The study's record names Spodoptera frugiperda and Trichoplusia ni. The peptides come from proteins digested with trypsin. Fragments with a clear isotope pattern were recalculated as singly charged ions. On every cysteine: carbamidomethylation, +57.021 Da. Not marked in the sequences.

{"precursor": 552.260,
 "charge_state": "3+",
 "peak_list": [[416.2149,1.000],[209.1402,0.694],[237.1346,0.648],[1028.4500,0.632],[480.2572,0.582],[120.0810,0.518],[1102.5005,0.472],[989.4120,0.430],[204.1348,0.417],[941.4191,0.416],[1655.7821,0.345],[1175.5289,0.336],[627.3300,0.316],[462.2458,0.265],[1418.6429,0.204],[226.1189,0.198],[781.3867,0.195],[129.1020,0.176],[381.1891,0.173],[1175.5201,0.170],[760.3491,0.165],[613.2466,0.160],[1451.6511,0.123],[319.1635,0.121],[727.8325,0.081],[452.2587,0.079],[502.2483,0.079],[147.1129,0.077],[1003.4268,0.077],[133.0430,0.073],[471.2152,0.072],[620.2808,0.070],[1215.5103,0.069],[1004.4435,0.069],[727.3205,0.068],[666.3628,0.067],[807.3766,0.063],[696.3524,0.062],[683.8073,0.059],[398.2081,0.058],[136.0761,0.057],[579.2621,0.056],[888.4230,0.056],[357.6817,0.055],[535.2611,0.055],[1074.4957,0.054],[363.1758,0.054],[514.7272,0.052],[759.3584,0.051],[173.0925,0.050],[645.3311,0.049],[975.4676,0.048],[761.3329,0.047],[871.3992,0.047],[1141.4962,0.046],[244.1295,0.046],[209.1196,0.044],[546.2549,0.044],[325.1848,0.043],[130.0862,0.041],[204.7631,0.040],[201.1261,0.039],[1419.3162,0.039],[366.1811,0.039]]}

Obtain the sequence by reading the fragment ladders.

The 3+ precursor ion, m/z 552.260, has neutral mass 1653.758 Da.

The y series goes from the C-terminus, and its starting value is water plus a proton (19.018):
y1 147.1129: +128.0951 = K
y2 204.1348: +57.0219 = G
y3 319.1635: +115.0287 = perhaps D
y4 416.2149: +97.0514 = P
y6 666.3628: +250.1479 = possibly H + L/I
y7 781.3867: +115.0239 = D
y8 941.4191: +160.0324 = C(+57.02)
y9 1028.4500: +87.0309 = S
y10 1175.5201: +147.0701 = F
y(n) 1418.6429: +243.1228 = possibly D + K, or R + S
What is left from the last y ion to MH+: 236.12 = possibly H + V

b series | from N-terminus | start H+ (1.007):
b2 237.1346: +236.1273 = possibly H + V
b4 381.1891: +144.0545 = possibly G + S
b5 480.2572: +99.0681 = V
b6 627.3300: +147.0728 = F
b(n) 989.4120: +362.0820 = an unread stretch
b(n) 1102.5005: +113.0885 = L/I
b(n) 1451.6511: +349.1506 = possibly W + Y
Subtract the last b ion from the whole peptide (MH+, less water): 185.10 = possibly G + K

Joining the ladders at b 1102.5005 and y 416.2149: 137.06 = H

Result: (236.1273 Da)(144.0545 Da)VFSCDLHP(115.0287 Da)GK, incomplete where a mass is shown. I and L are not distinguished.

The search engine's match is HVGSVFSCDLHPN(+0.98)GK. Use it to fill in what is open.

Gap 236.1273 -> HV (236.127)
Gap 144.0545 -> GS (144.053)
Gap 115.0287 -> N(+0.98) (115.027)
Total: 1653.757 Da calculated, 1653.758 Da from the precursor.

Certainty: 99%
Annotated peaks: {"immonium F": 120.0810, "y1-H2O": 129.1020, "y1-NH3": 130.0862, "immonium C(cam)": 133.0430, "y1": 147.1129, "y2": 204.1348, "a2": 209.1402, "internal-VGS-H2O": 226.1189, "b2": 237.1346, "internal-VGS": 244.1295, "y3": 319.1635, "b7²⁺": 357.6817, "b4-H2O": 363.1758, "internal-DLH": 366.1811, "b4": 381.1891, "y4": 416.2149, "b5-H2O": 462.2458, "y8²⁺": 471.2152, "b5": 480.2572, "y9²⁺": 514.7272, "prec-H2O³⁺": 546.2549, "y10-H2O²⁺": 579.2621, "b11²⁺": 620.2808, "b6": 627.3300, "y6": 666.3628, "b7-H2O": 696.3524, "y14²⁺": 759.3584, "y7": 781.3867, "y8": 941.4191, "b9": 989.4120, "y9": 1028.4500, "b10": 1102.5005, "y10": 1175.5201, "y13": 1418.6429, "b13": 1451.6511}